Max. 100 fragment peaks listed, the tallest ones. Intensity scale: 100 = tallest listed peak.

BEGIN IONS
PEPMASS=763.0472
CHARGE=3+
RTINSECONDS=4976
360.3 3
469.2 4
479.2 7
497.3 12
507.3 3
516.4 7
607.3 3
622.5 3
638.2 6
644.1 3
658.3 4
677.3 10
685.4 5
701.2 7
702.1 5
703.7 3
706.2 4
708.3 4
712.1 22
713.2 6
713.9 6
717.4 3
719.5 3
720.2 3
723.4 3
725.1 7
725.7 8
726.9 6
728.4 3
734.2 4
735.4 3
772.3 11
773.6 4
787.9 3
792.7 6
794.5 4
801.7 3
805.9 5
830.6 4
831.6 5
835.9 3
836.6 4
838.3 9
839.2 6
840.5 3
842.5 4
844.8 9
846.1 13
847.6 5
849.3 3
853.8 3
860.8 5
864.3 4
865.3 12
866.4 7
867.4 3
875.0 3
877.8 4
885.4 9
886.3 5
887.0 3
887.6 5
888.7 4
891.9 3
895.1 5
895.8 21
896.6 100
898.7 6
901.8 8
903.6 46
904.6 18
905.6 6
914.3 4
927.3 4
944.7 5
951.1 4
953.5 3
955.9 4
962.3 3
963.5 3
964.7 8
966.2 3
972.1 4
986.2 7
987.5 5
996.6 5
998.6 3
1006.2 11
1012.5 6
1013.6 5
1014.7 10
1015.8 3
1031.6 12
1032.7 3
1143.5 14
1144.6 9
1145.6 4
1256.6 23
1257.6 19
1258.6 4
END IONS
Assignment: [+42.0106]-TDTHPGVDFMIKPEATSASKI, 99%
Modified residues: acetylation on the N-terminus | Formula: C100H159N25O34S | Explained intensity: 36% | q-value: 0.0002 | Protein match: H/ACA ribonucleoprotein complex subunit cbf5 (cbf5, O14007) | Residues: 2-22 | Protein's organism: Schizosaccharomyces pombe | Observed mass: 2286.120 Da
Assigned peaks: [(360.3, "b3"), (497.3, "b4"), (677.3, "y7"), (712.1, "y13++"), (865.3, "b8"), (866.4, "b8 isotope"), (885.4, "y9-H2O"), (886.3, "y9-H2O isotope"), (895.8, "y17++"), (903.6, "y9"), (904.6, "y9 isotope"), (1006.2, "y19-H2O++ or b19-NH3++"), (1012.5, "b9"), (1013.6, "b9 isotope"), (1014.7, "b19++"), (1031.6, "y10"), (1032.7, "y10 isotope"), (1143.5, "b10"), (1256.6, "b11"), (1257.6, "b11 isotope")]

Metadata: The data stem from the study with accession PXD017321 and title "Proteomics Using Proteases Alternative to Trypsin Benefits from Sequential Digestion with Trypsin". The sample under study is from Schizosaccharomyces pombe OY26. Sample details: strain: oy26; material: whole cell lysate; extract: in-gel digest with AspN. Digestion protease: Asp-N. Instrument and fragmentation method: LTQ Orbitrap Elite, CID. Fragment tolerance: 0.5 m/z.